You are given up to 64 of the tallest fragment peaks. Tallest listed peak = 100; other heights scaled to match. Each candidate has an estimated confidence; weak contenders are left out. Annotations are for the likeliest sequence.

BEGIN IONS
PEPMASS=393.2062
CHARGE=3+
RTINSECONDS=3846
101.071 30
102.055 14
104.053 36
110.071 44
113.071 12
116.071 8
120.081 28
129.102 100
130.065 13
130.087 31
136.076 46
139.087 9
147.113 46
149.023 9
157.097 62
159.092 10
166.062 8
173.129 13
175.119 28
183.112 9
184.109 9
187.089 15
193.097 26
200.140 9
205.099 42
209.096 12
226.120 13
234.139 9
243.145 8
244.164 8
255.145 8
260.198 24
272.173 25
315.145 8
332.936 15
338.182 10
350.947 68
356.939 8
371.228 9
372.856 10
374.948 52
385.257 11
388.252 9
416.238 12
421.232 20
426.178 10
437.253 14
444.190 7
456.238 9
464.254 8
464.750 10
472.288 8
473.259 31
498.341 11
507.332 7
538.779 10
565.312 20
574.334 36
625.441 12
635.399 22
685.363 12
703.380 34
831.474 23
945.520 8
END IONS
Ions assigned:
mz,ion
147.113,y1 +K
260.198,y2 +L
388.252,y3 +Q
574.334,y4 +W
703.380,y5 +E
831.474,y6 +K
416.238,y6^2
945.520,y7 +N
473.259,y7^2
538.779,y8^2 +M
129.102,y1-H2O
130.087,y1-NH3
371.228,y3-NH3
685.363,y5-H2O
464.254,y7-H2O^2
464.750,y7-NH3^2
205.099,a2
426.178,int(EWQ-H2O)
444.190,int(EWQ)
101.071,immonium Q
102.055,immonium E
104.053,immonium M
159.092,immonium W
Proposed peptide: TMNKEWQLK
Est. probability: 99%
Mods: none
Molecular formula: C52H84N14O15S
Calculated mass: 1176.5961 Da
Mass error: +0.5 ppm
Share of listed intensity explained: 43%
Backbone bonds with an ion: 8 of 8
Taxon: Saccharomyces cerevisiae
Order not fixed by the main ion series: none

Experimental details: The sample was sourced from Saccharomyces cerevisiae. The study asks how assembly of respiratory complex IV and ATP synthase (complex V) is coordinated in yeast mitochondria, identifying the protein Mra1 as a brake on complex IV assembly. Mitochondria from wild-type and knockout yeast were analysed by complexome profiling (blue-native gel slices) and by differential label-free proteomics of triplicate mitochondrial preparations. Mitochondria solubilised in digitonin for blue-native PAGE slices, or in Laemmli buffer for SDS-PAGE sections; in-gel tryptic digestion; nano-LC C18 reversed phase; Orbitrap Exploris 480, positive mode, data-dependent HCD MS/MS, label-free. Conditions of this sample: material: mitochondria. Proteolytic enzyme: trypsin. The peptides were measured on Orbitrap Exploris 480.